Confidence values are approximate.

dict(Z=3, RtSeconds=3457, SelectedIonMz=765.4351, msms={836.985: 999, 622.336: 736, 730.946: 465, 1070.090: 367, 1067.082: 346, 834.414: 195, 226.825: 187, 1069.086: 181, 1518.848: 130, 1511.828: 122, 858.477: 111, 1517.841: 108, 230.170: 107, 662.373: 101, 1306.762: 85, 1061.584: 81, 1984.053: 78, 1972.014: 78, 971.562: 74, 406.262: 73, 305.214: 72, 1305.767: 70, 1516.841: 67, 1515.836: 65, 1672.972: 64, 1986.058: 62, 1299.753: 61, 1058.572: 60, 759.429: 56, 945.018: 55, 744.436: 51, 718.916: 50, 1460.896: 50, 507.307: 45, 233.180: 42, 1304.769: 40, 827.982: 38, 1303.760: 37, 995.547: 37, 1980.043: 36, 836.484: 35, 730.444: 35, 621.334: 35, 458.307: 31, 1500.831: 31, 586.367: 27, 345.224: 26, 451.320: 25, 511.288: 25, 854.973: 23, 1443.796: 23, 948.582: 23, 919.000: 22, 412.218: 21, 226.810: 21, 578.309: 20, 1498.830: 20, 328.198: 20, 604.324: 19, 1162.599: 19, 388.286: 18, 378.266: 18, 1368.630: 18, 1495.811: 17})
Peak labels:
345.224	y(3)+ +GLR
458.307	y(4)+ +L
586.367	y(5)+ +Q
744.436	y(7)+ +GT
858.477	y(8)+ +N
971.562	y(9)+ +I
1460.896	y(11)+ +GK(tmtpro)
730.946	y(11)++
1672.972	y(13)+ +PD
836.985	y(13)++
945.018	y(15)++ +TD
406.262	b(1)+ +(tmtpro)-T
507.307	b(2)+ +T
622.336	b(3)+ +D
834.414	b(5)+ +PD
662.373	b(7)++ +GK(tmtpro)
718.916	b(8)++ +I
854.973	b(11)++ +NGT
919.000	b(12)++ +Q
328.198	y(3)-NH3+
827.982	y(13)-H2O++
604.324	b(3)-H2O+
995.547	b(14)-NH3++
378.266	a(1)+
759.429	precursor-H2O+++
305.214	intact tag
Peptide: (tmtpro)-TTDPDGK(tmtpro)INGTQLGLR
Match probability: 0.99
Modified residues: a TMTpro tag on the N-terminus and a TMTpro tag on K7 | Molecular formula: C86[13C]14H170N24[15N]4O32 | Monoisotopic mass: 2293.2887 Da | Mass error: -2.3 ppm | Share of listed intensity explained: 55% | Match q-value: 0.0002 | Source protein: Uncharacterized protein (Bd2754, Q6MJM0) | Neutral mass: 2293.283 Da

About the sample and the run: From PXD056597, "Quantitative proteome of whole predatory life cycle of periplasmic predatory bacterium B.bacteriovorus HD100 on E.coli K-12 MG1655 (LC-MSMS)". The sample comes from Bdellovibrio bacteriovorus HD100. Sample details: strain: HD100 and K-12 MG1655; material: cell pellet; genotype: wild type; medium: Ca/HEPES buffer. Proteins were digested with trypsin. Spectrometer: Orbitrap Fusion Lumos.